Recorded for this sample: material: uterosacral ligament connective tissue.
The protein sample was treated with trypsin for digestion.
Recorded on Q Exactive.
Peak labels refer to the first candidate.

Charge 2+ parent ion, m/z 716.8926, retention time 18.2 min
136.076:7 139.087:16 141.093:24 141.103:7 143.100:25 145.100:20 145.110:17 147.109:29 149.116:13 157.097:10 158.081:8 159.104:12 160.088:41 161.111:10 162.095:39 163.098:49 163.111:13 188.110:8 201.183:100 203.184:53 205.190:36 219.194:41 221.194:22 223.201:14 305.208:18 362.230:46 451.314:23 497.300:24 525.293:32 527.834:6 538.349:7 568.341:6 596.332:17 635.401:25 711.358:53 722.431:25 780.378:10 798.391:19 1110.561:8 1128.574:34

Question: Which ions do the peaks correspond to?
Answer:
451.314 → y1 +K(itraq8)
538.349 → y2 +S
635.401 → y3 +P
722.431 → y4 +S
362.230 → b1 +(itraq8)-G
525.293 → b2 +Y
596.332 → b3 +A
711.358 → b4 +D
798.391 → b5 +S
780.378 → b5-H2O
497.300 → a2
568.341 → a3
136.076 → imm. Y

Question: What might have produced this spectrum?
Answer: (itraq8)-GYADSPSK(itraq8)
Match probability: 99%
Competing matches: none close

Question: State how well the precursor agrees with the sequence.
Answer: theoretical_mz=716.8982; error=-7.9 ppm.

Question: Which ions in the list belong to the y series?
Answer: y1, y2, y3 and y4.

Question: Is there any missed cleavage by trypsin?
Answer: No missed cleavages.